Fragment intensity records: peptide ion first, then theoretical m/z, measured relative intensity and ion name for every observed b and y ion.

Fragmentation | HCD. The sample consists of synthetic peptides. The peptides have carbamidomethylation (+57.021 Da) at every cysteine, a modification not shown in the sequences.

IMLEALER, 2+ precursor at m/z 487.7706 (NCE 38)
175.119  340 = y1
245.132  230 = b2
304.162  60 = y2
358.216  20 = b3
417.246  70 = y3
488.283  549 = y4
617.325  470 = y5
730.409  999 = y6
861.450  400 = y7

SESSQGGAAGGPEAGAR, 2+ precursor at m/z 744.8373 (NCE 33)
175.119  60 = y1
217.082  280 = b2
246.156  20 = y2
303.178  110 = y3
304.114  140 = b3
374.215  150 = y4
391.146  30 = b4
519.205  30 = b5
549.768  20 = y13++
576.226  30 = b6
593.284  20 = y14++
600.310  160 = y6
633.247  20 = b7
636.800  10 = y15++
657.331  250 = y7
704.285  30 = b8
714.353  769 = y8
775.322  20 = b9
785.390  679 = y9
856.427  250 = y10
913.449  390 = y11
970.470  999 = y12
1098.529  140 = y13
1185.561  60 = y14
1272.593  60 = y15

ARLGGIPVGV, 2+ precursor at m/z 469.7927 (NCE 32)
118.086  140 = y1
175.108  400 = y2
228.146  10 = b2
274.176  30 = y3
284.682  20 = b6++
333.208  170 = b7++
371.229  190 = y4
455.272  100 = b5
568.357  999 = b6
665.409  20 = b7
764.478  390 = b8
821.499  200 = b9

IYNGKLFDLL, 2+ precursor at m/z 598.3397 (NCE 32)
132.102  500 = y1
245.186  260 = y2
277.155  539 = b2
391.198  80 = b3
448.219  50 = b4
476.250  60 = b8++
507.281  30 = y4
576.314  270 = b5
620.365  30 = y5
689.398  230 = b6
748.460  110 = y6
805.482  360 = y7
836.466  130 = b7
919.525  929 = y8
951.493  999 = b8
1064.578  220 = b9
1082.588  490 = y9

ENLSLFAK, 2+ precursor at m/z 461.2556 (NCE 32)
147.113  330 = y1
218.150  669 = y2
244.093  200 = b2
339.713  20 = y6++
357.177  20 = b3
365.218  709 = y3
478.302  559 = y4
565.334  999 = y5
678.419  340 = y6
792.461  60 = y7

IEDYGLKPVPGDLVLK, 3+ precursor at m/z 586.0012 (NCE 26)
147.113  20 = y1
243.134  330 = b2
260.197  30 = y2
358.161  100 = b3
371.229  240 = y7++
458.742  20 = b8++
469.289  40 = y9++
472.349  20 = y4
508.277  30 = b9++
521.224  20 = b4
533.337  50 = y10++
578.246  40 = b5
618.390  110 = y12++
644.398  30 = y6
691.330  50 = b6
699.921  180 = y13++
741.451  350 = y7
757.435  999 = y14++
819.425  20 = b7
821.956  599 = y15++
937.572  170 = y9
1015.546  60 = b9
1065.667  10 = y10

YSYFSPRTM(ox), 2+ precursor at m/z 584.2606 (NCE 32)
166.053  60 = y1
251.103  330 = b2
260.631  20 = y4++
267.101  30 = y2
414.166  50 = b3
423.202  30 = y3
459.213  10 = y7++
520.255  490 = y4
607.287  999 = y5
754.355  909 = y6
917.419  500 = y7
1004.451  360 = y8